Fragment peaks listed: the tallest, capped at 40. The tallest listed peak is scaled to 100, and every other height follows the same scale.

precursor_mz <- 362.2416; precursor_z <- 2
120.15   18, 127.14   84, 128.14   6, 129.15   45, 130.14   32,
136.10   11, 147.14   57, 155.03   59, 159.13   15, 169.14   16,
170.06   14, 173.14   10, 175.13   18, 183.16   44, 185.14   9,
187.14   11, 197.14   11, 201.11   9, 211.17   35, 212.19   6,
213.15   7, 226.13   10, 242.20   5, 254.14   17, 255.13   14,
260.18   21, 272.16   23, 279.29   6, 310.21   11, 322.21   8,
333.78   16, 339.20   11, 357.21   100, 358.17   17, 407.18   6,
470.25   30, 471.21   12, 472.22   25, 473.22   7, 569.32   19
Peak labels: y(1) +K 147.14, y(2) +I 260.18, y(3) +P 357.21, y(4) +L 470.25, y(5) +V 569.32, y(6)²⁺ +P 333.78, b(2) +GP 155.03, b(3) +V 254.14, y(1)-H2O 129.15, y(2)-H2O 242.20, a(2) 127.14, a(3) 226.13, y(3)-H2O or a(4) 339.20, y(3) 13C 358.17, y(4) 13C 471.21
Proposed peptide: GPVLPIK
Confidence: 99%
Modifications: none
Monoisotopic mass: 722.4691 Da
Precursor error: -0.6 ppm
Share of listed intensity explained: 57%
Bonds covered: 6 of 6
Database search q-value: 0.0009
Observed mass: 722.469 Da
Residues whose order the peaks leave open: none

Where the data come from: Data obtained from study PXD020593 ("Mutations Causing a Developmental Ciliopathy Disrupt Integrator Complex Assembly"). Species listed for the study: Drosophila melanogaster and Homo sapiens. The digest was prepared with trypsin. Run on Orbitrap Fusion. Low-resolution MS/MS; allow 0.5 m/z on fragment masses.